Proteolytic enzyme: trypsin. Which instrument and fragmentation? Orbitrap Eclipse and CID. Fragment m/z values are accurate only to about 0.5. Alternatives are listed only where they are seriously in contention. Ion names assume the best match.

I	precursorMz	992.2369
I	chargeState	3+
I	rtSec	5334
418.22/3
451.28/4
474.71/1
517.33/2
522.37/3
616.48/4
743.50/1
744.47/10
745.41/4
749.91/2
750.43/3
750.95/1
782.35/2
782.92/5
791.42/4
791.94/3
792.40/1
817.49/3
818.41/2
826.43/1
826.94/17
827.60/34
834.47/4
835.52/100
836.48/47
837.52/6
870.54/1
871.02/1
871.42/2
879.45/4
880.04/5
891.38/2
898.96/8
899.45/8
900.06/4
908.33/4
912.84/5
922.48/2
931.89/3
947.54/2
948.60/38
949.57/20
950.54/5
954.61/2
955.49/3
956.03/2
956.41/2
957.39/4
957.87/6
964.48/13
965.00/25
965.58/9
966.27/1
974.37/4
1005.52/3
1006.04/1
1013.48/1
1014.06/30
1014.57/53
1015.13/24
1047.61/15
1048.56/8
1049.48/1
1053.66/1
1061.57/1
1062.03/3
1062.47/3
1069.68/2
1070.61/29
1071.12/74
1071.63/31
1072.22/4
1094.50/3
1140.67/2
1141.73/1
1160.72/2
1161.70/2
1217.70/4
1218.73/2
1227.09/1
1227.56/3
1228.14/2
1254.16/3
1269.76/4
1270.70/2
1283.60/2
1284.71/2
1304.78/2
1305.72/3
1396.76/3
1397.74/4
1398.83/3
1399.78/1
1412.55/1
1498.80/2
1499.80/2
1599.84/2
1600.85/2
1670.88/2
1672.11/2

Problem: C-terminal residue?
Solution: Lysine, i.e. K.

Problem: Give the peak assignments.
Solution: 451.28 is y(1); 522.37 is y(2); 616.48 is b(3); 744.47 is b(4); 745.41 is b(4) isotope; 817.49 is y(5)-H2O; 826.94 is b(13)-H2O²⁺; 835.52 is y(5); 836.48 is y(5) isotope; 879.45 is b(14)²⁺; 948.60 is y(6); 949.57 is y(6) isotope; 965.00 is b(16)²⁺; 1014.06 is b(17)²⁺; 1047.61 is y(7); 1048.56 is y(7) isotope; 1069.68 is b(7); 1070.61 is b(18)²⁺; 1217.70 is y(9); 1218.73 is y(9) isotope; 1269.76 is b(9); 1270.70 is b(9) isotope; 1304.78 is y(10); 1397.74 is b(10); 1398.83 is b(10) isotope

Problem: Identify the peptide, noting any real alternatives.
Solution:
* [+304.2071]-IVVQPLDAEQTTASGLVIPDTAK[+304.2071], 99%